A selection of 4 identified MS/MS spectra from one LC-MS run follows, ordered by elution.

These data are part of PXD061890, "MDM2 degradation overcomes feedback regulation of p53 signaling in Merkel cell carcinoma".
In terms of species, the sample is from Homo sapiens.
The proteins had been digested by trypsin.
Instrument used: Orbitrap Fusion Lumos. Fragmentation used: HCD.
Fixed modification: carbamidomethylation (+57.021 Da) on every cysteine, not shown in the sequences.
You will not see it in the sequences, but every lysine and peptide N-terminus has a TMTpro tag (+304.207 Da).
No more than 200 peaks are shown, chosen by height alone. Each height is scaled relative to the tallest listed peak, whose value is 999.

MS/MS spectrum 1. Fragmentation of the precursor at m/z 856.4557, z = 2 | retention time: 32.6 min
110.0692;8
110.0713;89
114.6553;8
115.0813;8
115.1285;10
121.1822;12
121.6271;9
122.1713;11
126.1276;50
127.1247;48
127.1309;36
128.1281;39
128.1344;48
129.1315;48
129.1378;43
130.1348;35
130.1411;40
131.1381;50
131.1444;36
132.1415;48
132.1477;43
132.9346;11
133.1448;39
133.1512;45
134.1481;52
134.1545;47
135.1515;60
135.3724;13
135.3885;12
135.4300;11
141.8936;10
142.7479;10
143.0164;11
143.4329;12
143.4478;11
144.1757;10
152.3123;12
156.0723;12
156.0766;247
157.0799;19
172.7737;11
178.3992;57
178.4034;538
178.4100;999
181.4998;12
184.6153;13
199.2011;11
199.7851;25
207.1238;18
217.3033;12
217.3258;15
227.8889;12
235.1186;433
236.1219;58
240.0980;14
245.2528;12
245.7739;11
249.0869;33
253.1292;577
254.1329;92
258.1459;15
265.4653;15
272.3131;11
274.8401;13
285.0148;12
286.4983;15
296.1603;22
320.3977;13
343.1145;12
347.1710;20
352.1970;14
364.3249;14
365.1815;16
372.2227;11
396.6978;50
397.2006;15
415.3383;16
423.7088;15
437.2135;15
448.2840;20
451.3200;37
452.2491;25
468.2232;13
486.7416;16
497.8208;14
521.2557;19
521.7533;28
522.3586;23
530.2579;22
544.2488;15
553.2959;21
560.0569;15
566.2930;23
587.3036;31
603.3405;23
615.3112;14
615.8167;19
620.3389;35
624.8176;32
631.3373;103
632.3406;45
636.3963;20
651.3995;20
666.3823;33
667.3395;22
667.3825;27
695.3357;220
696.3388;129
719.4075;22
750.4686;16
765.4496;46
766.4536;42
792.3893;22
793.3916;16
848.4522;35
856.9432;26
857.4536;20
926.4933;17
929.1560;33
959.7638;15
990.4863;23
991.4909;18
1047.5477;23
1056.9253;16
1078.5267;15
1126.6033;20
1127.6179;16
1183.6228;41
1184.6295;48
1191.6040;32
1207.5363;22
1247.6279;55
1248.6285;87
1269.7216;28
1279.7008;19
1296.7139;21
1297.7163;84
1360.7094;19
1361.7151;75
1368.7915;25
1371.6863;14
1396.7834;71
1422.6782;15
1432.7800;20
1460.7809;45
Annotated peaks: 156.08 y1, 253.13 y2, 352.20 y3, 452.25 b1, 566.29 b2, 695.34 b3, 792.39 b4, 990.49 b6, 1247.63 b9, 1360.71 b10, 235.12 y2-H2O, 631.34 b3-CH4SO, 926.49 b6-CH4SO, 1126.60 b8-CH4SO, 1183.62 b9-CH4SO, 1296.71 b10-CH4SO, 667.34 a3, 258.15 internal-SLG, 296.16 internal-PPT, 553.30 internal-PPTSLG, 110.07 immonium H, 126.13 reporter ion, 127.12 reporter ion, 127.13 reporter ion, 128.13 reporter ion, 128.13 reporter ion, 129.13 reporter ion, 129.14 reporter ion, 130.13 reporter ion, 130.14 reporter ion, 131.14 reporter ion, 131.14 reporter ion, 132.14 reporter ion, 132.15 reporter ion, 133.14 reporter ion, 133.15 reporter ion, 134.15 reporter ion, 134.15 reporter ion, 135.15 reporter ion, 157.08 y1 isotope, 236.12 y2-H2O isotope, 254.13 y2 isotope, 632.34 b3-CH4SO isotope, 696.34 b3 isotope, 793.39 b4 isotope, 991.49 b6 isotope, 1184.63 b9-CH4SO isotope
Rank 1: M[Oxidation]NEPPTSLGLVPH
P(correct): 0.99
Calculated monoisotopic mass: 1710.8935 Da; Share of listed intensity explained: 48%; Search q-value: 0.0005; Source protein: Ubiquitin-like modifier-activating enzyme ATG7 (ATG7, O95352); Location: 612-624; Measured neutral mass: 1710.897 Da; Order not shown by the fragments: P5-T6, S7-G9

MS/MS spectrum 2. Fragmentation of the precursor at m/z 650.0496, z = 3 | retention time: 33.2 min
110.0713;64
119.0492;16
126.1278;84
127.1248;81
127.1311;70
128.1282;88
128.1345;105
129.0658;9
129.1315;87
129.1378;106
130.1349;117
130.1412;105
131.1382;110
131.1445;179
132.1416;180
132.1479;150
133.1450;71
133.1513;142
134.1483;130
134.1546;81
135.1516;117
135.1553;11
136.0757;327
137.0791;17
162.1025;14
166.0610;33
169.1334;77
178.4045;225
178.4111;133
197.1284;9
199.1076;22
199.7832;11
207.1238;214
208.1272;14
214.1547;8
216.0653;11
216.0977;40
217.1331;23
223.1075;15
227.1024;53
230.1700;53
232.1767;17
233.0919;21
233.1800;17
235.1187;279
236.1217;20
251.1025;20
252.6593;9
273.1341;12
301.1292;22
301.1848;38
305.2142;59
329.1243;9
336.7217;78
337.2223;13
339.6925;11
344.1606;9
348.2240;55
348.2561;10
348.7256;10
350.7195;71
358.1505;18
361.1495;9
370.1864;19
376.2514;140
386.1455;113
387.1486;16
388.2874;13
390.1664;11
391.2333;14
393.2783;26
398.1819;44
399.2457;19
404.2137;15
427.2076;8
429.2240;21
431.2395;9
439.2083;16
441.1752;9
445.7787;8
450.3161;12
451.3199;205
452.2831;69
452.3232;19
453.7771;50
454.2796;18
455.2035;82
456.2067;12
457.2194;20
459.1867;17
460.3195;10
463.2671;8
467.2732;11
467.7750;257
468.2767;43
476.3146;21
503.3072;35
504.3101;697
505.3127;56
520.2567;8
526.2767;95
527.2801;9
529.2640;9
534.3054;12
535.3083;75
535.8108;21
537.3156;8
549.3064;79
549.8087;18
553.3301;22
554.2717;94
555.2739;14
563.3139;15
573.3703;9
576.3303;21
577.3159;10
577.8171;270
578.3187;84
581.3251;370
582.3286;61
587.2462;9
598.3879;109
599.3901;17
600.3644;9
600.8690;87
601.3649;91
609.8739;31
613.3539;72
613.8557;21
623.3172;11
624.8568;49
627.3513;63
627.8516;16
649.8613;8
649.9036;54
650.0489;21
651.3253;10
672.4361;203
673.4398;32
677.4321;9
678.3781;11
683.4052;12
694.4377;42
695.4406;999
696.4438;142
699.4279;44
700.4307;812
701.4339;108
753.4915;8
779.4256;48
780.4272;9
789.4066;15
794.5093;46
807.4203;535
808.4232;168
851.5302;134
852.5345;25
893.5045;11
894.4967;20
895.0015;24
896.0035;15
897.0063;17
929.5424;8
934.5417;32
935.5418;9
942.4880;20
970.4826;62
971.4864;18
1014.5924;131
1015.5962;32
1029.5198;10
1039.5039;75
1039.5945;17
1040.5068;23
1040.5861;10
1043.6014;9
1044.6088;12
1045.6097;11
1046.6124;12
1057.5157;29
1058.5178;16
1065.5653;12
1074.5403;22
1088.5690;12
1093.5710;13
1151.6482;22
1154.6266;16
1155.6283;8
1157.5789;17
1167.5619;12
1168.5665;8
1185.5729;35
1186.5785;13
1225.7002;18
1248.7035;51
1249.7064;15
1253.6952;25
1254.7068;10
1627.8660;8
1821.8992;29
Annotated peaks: 451.32 y1, 598.39 y2, 695.44 y3, 348.22 y3++, 794.51 y4, 851.53 y5, 1014.59 y6, 1151.65 y7, 576.33 y7++, 1248.70 y8, 624.86 y8++, 376.25 b1, 504.31 b2, 601.36 b3, 700.43 b4, 934.54 b6, 467.78 b6++, 549.31 b7++, 1154.63 b8, 577.82 b8++, 1253.70 b9, 627.35 b9++, 677.43 y3-H2O, 683.41 b4-NH3, 348.26 a1, 476.31 a2, 573.37 a3, 672.44 a4, 1225.70 a9, 650.05 prec+++, 169.13 internal-PV-CO, 197.13 internal-PV, 207.12 internal-PH-CO, 235.12 internal-PH, 273.13 internal-HY-CO, 301.13 internal-HY, 358.15 internal-HYG, 398.18 internal-PHY, 431.24 internal-PVPH, 455.20 internal-PHYG, 457.22 internal-HYGV, 554.27 internal-PHYGV, 651.33 internal-PVPHYG, 110.07 immonium H, 136.08 immonium Y, 305.21 intact tag, 126.13 reporter ion, 127.12 reporter ion, 127.13 reporter ion, 128.13 reporter ion, 128.13 reporter ion, 129.13 reporter ion, 129.14 reporter ion, 130.13 reporter ion, 130.14 reporter ion, 131.14 reporter ion, 131.14 reporter ion, 132.14 reporter ion, 132.15 reporter ion, 133.15 reporter ion, 133.15 reporter ion, 134.15 reporter ion, 134.15 reporter ion, 135.15 reporter ion, 135.16 reporter ion, 137.08 immonium Y isotope, 208.13 internal-PH-CO isotope, 236.12 internal-PH isotope, 348.73 y3++ isotope, 452.32 y1 isotope, 456.21 internal-PHYG isotope, 468.28 b6++ isotope, 505.31 b2 isotope, 549.81 b7++ isotope, 555.27 internal-PHYGV isotope, 578.32 b8++ isotope, 599.39 y2 isotope, 627.85 b9++ isotope, 673.44 a4 isotope, 696.44 y3 isotope, 701.43 b4 isotope, 852.53 y5 isotope, 935.54 b6 isotope, 1015.60 y6 isotope, 1155.63 b8 isotope, 1249.71 y8 isotope, 1254.71 b9 isotope
Rank 1: AQPVPHYGVPFK
P(correct): 0.99
Calculated monoisotopic mass: 1947.1227 Da; Share of listed intensity explained: 68%; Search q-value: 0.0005; Source protein: Targeting protein for Xklp2 (TPX2, Q9ULW0); Location: 513-524; Measured neutral mass: 1947.127 Da; Order not shown by the fragments: none

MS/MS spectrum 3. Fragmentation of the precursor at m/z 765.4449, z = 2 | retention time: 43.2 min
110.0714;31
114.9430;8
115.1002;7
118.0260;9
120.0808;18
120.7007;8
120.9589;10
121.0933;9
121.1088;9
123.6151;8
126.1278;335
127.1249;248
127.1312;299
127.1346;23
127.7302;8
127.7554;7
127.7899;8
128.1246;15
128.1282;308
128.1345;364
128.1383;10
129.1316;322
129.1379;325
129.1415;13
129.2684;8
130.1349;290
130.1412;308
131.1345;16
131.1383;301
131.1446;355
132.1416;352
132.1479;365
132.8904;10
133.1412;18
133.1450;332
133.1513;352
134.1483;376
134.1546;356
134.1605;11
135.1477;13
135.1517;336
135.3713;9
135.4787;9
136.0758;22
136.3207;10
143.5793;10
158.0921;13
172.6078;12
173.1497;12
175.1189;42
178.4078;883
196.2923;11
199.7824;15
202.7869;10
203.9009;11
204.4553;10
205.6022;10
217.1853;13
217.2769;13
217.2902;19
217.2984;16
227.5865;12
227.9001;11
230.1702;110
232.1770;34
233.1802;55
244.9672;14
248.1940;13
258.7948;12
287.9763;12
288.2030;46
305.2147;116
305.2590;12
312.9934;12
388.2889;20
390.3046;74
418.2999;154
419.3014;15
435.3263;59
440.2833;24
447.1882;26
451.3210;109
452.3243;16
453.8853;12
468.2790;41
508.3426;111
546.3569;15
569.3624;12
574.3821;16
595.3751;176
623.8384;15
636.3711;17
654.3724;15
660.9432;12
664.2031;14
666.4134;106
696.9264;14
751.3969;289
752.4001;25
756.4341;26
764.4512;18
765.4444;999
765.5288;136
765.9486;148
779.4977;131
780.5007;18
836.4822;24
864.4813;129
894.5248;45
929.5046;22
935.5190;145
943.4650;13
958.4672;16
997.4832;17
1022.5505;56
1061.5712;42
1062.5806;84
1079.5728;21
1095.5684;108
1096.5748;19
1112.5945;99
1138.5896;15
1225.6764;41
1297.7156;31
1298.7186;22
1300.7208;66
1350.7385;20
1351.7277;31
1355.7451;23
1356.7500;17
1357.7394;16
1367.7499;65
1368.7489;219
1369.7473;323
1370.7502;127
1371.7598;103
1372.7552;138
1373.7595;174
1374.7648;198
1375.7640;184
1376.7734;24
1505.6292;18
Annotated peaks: 451.32 y1, 508.34 y2, 595.38 y3, 666.41 y4, 779.50 y5, 894.52 y6, 1112.59 y7, 418.30 b1, 636.37 b2, 751.40 b3, 864.48 b4, 935.52 b5, 1022.55 b6, 1079.57 b7, 1095.57 y7-NH3, 1061.57 b7-H2O, 390.30 a1, 836.48 a4, 765.44 prec++, 447.19 internal-W[Dioxidation]DL, 305.21 intact tag, 126.13 reporter ion, 127.12 reporter ion, 127.13 reporter ion, 127.13 reporter ion, 128.12 reporter ion, 128.13 reporter ion, 128.13 reporter ion, 128.14 reporter ion, 129.13 reporter ion, 129.14 reporter ion, 129.14 reporter ion, 130.13 reporter ion, 130.14 reporter ion, 131.13 reporter ion, 131.14 reporter ion, 131.14 reporter ion, 132.14 reporter ion, 132.15 reporter ion, 133.14 reporter ion, 133.15 reporter ion, 133.15 reporter ion, 134.15 reporter ion, 134.15 reporter ion, 134.16 reporter ion, 135.15 reporter ion, 135.15 reporter ion, 419.30 b1 isotope, 452.32 y1 isotope, 752.40 b3 isotope, 765.95 prec++ isotope, 780.50 y5 isotope, 1096.57 y7-NH3 isotope
Rank 1: IW[Dioxidation]DLASGK
P(correct): 0.90
Calculated monoisotopic mass: 1528.8746 Da; Share of listed intensity explained: 69%; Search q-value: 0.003; Source protein: Pleiotropic regulator 1 (PLRG1, O43660); Location: 230-237; Measured neutral mass: 1528.875 Da; Order not shown by the fragments: none

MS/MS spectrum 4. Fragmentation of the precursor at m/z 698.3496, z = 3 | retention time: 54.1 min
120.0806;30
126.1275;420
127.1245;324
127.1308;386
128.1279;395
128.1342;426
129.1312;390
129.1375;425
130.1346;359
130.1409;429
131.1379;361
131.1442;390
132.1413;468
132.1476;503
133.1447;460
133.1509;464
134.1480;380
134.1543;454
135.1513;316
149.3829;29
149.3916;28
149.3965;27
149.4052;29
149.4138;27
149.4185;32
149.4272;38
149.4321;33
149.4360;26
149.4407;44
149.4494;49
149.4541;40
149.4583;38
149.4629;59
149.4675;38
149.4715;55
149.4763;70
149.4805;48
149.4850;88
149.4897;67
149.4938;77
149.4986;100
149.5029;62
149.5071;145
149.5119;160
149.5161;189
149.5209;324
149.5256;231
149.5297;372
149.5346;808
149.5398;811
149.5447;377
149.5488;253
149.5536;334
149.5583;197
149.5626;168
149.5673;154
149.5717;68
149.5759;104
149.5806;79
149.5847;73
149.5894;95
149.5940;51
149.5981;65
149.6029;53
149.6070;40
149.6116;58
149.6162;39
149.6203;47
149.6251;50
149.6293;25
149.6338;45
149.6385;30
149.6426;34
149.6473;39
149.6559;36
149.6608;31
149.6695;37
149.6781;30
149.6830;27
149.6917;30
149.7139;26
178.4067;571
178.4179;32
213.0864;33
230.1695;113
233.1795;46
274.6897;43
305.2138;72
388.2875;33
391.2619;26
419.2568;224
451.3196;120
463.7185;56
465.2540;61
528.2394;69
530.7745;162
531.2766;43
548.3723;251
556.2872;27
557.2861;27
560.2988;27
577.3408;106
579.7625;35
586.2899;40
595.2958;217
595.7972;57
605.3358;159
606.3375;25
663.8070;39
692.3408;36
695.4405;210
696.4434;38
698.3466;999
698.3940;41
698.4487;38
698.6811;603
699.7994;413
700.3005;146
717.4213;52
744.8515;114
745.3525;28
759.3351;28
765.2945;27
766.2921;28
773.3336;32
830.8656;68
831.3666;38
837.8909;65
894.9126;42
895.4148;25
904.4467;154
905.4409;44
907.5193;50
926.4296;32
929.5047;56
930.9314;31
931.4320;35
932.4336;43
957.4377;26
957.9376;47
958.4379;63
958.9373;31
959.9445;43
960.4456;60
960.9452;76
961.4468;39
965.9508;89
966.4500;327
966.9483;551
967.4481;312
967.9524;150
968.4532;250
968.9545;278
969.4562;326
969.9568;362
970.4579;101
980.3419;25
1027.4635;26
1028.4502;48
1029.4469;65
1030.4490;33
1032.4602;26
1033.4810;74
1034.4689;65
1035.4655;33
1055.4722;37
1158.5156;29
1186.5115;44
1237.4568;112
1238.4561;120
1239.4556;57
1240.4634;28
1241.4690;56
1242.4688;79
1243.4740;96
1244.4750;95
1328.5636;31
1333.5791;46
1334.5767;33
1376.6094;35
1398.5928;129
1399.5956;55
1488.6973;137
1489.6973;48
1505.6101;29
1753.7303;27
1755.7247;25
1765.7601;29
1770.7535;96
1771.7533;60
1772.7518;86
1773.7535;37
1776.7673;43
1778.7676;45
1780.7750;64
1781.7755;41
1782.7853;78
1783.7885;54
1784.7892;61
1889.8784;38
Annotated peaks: 451.32 y1, 548.37 y2, 274.69 y2++, 695.44 y3, 929.50 y5, 465.25 y5++, 530.77 y6++, 595.30 y7++, 1488.70 y10, 744.85 y10++, 837.89 y11++, 419.26 b1, 605.34 b2, 904.45 b5, 1033.48 b6, 1398.59 b9, 586.29 y7-H2O++, 391.26 a1, 577.34 a2, 692.34 prec-H2O+++, 698.35 prec+++, 120.08 immonium F, 305.21 intact tag, 126.13 reporter ion, 127.12 reporter ion, 127.13 reporter ion, 128.13 reporter ion, 128.13 reporter ion, 129.13 reporter ion, 129.14 reporter ion, 130.13 reporter ion, 130.14 reporter ion, 131.14 reporter ion, 131.14 reporter ion, 132.14 reporter ion, 132.15 reporter ion, 133.14 reporter ion, 133.15 reporter ion, 134.15 reporter ion, 134.15 reporter ion, 135.15 reporter ion, 531.28 y6++ isotope, 595.80 y7++ isotope, 606.34 b2 isotope, 696.44 y3 isotope, 698.68 prec+++ isotope, 745.35 y10++ isotope, 1399.60 b9 isotope, 1489.70 y10 isotope
Rank 1: NWPSDEMPDFPK and a sodium ion in place of a proton (+21.982 Da), position not fixed by the fragments
P(correct): 0.90
Source protein: Rho GTPase-activating protein 1 (ARHGAP1, Q07960); Location: 32-43; Measured neutral mass: 2092.027 Da